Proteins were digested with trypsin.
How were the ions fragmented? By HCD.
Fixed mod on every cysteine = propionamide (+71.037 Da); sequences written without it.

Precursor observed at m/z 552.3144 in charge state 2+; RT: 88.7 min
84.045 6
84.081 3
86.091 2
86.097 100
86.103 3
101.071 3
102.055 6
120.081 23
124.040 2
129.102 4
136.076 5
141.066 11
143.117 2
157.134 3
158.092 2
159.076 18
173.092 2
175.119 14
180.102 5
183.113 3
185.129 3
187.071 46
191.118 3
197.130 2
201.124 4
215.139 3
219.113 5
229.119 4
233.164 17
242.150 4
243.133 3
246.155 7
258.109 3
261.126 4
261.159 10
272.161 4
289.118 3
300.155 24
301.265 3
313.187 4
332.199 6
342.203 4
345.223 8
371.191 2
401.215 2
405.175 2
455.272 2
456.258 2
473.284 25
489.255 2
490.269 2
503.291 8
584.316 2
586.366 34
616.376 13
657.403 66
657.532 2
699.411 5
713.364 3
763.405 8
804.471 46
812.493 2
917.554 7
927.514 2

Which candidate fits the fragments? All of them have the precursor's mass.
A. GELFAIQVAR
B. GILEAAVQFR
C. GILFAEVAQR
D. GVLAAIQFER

Option A: GELFAIQVAR. Totals of matched b and y ions: 10 for A, 1 for B, 2 for C and 2 for D.

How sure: near certain
Fragment ions: 86.097 imm. L/I; 657.403 y6; 804.471 y7; 187.071 b2; 586.366 y5; 473.284 y4; 300.155 b3; 120.081 imm. F; 159.076 a2; 233.164 internal LF-CO; 175.119 y1; 261.159 internal LF; 345.223 y3; 917.554 y8; 246.155 y2; 102.055 imm. E; 332.199 internal LFA; 84.045 imm. E-H2O; 219.113 internal FA; 272.161 a3; 242.150 internal IQ; 313.187 internal AIQ; 191.118 internal FA-CO; 157.134 internal AI-CO; 185.129 internal AI; 215.139 internal EL-CO; 243.133 internal EL; 101.071 imm. Q; 158.092 y1-NH3; 455.272 y4-H2O; 456.258 y4-NH3